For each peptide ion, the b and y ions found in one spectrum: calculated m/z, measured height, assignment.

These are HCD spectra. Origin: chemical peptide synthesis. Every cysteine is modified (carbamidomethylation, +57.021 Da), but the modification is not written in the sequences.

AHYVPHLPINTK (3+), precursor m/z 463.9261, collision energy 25
147.113  0.08 <y1>, 209.103  0.31 <b2>, 248.160  0.03 <y2>,
286.674  0.14 <y5^2>, 343.216  0.05 <y6^2>, 353.177  0.95 <b6^2>,
362.203  0.07 <y3>, 372.167  0.05 <b3>, 409.719  0.33 <b7^2>,
411.745  0.04 <y7^2>, 458.245  0.08 <b8^2>, 460.272  0.46 <y8^2>,
471.235  0.09 <b4>, 475.287  0.03 <y4>, 509.806  0.03 <y9^2>,
514.787  0.03 <b9^2>, 568.288  0.09 <b5>, 571.809  0.05 <b10^2>,
572.340  1.00 <y5>, 591.338  0.21 <y10^2>, 622.333  0.01 <b11^2>,
659.867  0.01 <y11^2>, 685.424  0.17 <y6>, 705.347  0.27 <b6>,
818.431  0.04 <b7>, 822.483  0.01 <y7>, 919.536  0.06 <y8>

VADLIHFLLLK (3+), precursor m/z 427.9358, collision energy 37
147.113  1.00 <y1>, 171.113  0.31 <b2>, 260.197  0.54 <y2>,
286.140  0.22 <b3>, 373.281  0.20 <y3>, 385.750  0.28 <y6^2>,
399.224  0.20 <b4>, 486.365  0.16 <y4>, 512.308  0.19 <b5>,
633.433  0.31 <y5>, 770.492  0.35 <y6>, 883.576  0.12 <y7>

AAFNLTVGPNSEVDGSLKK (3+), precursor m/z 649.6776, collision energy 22
143.081  0.13 <b2>, 147.113  0.04 <y1>, 290.150  0.09 <b3>,
404.193  0.09 <b4>, 517.277  0.18 <b5>, 532.345  0.04 <y5>,
587.309  0.17 <y11^2>, 615.820  0.77 <y12^2>, 618.325  0.10 <b6>,
665.354  0.58 <y13^2>, 715.878  1.00 <y14^2>, 717.393  0.06 <b7>,
746.441  0.03 <y7>, 772.420  0.37 <y15^2>, 829.441  0.47 <y16^2>,
902.976  0.25 <y17^2>, 938.494  0.03 <y18^2>, 1230.632  0.04 <y12>

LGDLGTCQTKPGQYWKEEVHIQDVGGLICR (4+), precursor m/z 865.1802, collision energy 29
171.113  0.13 <b2>, 175.119  0.09 <y1>, 286.140  1.00 <b3>,
399.224  0.08 <b4>, 456.245  0.15 <b5>, 456.247  0.15 <y12^3>,
557.293  0.09 <b6>, 565.803  0.07 <y10^2>, 618.339  0.10 <y5>,
634.332  0.12 <y11^2>, 647.000  0.06 <y16^3>, 675.361  0.37 <y6>,
683.867  0.21 <y12^2>, 717.324  0.04 <b7>, 748.388  0.06 <y13^2>,
760.364  0.05 <b14^2>, 774.429  0.23 <y7>, 776.707  0.05 <b20^3>,
795.399  0.32 <y20^3>, 812.909  0.13 <y14^2>, 814.402  0.07 <b21^3>,
838.097  0.15 <y21^3>, 853.404  0.06 <b15^2>, 876.957  0.19 <y15^2>,
889.456  0.29 <y8>, 895.431  0.12 <b23^3>, 914.466  0.08 <y23^3>,
928.453  0.06 <b24^3>, 967.809  0.20 <y24^3>, 969.996  0.13 <y16^2>,
1001.492  0.22 <y25^3>, 1017.515  0.32 <y9>, 1020.499  0.87 <y26^3>,
1046.494  0.15 <b18^2>, 1051.528  0.09 <y17^2>, 1096.536  0.09 <y28^3>,
1115.543  0.18 <y29^3>, 1115.557  0.18 <y18^2>, 1130.599  0.12 <y10>,
1144.068  0.07 <y19^2>, 1164.557  0.19 <b20^2>, 1192.594  0.32 <y20^2>,
1267.658  0.06 <y11>

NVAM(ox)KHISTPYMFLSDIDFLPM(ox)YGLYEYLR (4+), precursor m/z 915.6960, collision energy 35
175.119  0.23 <y1>, 214.119  0.24 <b2>, 285.156  0.09 <b3>,
288.203  0.09 <y2>, 451.266  0.18 <y3>, 548.284  0.06 <b10^2>,
580.309  0.14 <y4>, 629.816  0.10 <b11^2>, 660.818  1.00 <y10^2>,
695.336  0.30 <b12^2>, 697.345  0.07 <b6>, 717.360  0.12 <y11^2>,
743.372  0.38 <y5>, 768.871  0.31 <b13^2>, 810.429  0.12 <b7>,
825.413  0.14 <b14^2>, 856.456  0.14 <y6>, 913.478  0.47 <y7>,
926.442  0.24 <b16^2>, 998.509  0.20 <b9>, 1040.498  0.20 <b18^2>,
1076.541  0.53 <y8>, 1223.577  0.12 <y9>, 1258.625  0.34 <b11>,
1320.629  0.70 <y10>

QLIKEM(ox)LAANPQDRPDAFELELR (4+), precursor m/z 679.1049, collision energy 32
175.119  0.07 <y1>, 242.150  0.04 <b2>, 265.668  0.01 <y4^2>,
288.203  0.19 <y2>, 355.234  0.02 <b3>, 380.207  0.01 <b6^2>,
403.724  0.01 <y6^2>, 436.749  0.02 <b7^2>, 529.271  0.26 <y13^3>,
530.330  0.09 <y4>, 545.282  0.01 <y9^2>, 567.285  0.01 <y14^3>,
623.333  0.15 <y10^2>, 659.372  0.06 <y5>, 680.846  0.08 <y11^2>,
744.876  0.11 <y12^2>, 759.407  0.03 <b6>, 766.391  0.01 <b20^3>,
787.062  0.04 <y20^3>, 793.402  1.00 <y13^2>, 806.441  0.02 <y6>,
824.757  0.07 <y21^3>, 850.424  0.27 <y14^2>, 872.491  0.01 <b7>,
877.478  0.11 <y7>, 885.942  0.38 <y15^2>, 921.461  0.15 <y16^2>,
943.528  0.01 <b8>, 978.003  0.04 <y17^2>, 992.505  0.01 <y8>,
1014.565  0.02 <b9>, 1051.520  0.01 <y18^2>, 1089.557  0.04 <y9>,
1116.042  0.01 <y19^2>, 1128.608  0.01 <b10>